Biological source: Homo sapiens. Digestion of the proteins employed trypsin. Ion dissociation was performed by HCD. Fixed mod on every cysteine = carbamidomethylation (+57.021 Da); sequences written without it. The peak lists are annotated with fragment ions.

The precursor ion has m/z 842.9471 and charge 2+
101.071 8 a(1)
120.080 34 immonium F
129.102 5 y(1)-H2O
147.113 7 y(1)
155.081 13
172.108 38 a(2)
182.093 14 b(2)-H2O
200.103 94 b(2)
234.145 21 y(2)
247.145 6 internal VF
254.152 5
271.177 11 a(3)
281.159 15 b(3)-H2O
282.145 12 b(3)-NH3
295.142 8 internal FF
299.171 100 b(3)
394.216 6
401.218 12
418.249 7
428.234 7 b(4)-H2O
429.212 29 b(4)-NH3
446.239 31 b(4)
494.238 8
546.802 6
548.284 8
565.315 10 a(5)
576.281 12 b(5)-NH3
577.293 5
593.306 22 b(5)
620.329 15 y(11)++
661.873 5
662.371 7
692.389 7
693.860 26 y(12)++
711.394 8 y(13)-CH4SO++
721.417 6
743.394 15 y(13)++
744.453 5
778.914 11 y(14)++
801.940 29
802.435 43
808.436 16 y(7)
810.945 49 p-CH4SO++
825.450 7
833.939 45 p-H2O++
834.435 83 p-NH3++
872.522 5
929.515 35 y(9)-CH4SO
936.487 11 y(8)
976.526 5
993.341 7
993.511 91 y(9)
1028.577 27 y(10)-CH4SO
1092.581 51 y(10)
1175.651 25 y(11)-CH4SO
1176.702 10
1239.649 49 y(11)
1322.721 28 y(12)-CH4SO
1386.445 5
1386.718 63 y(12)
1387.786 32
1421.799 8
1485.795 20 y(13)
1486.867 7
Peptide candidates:
1. QAVFFVGQSARM[+15.9949]ISK (0.99)
PTMs: oxidation on M12 | Cleavages seen: 10 of 14 | Neutral mass: 1683.880 Da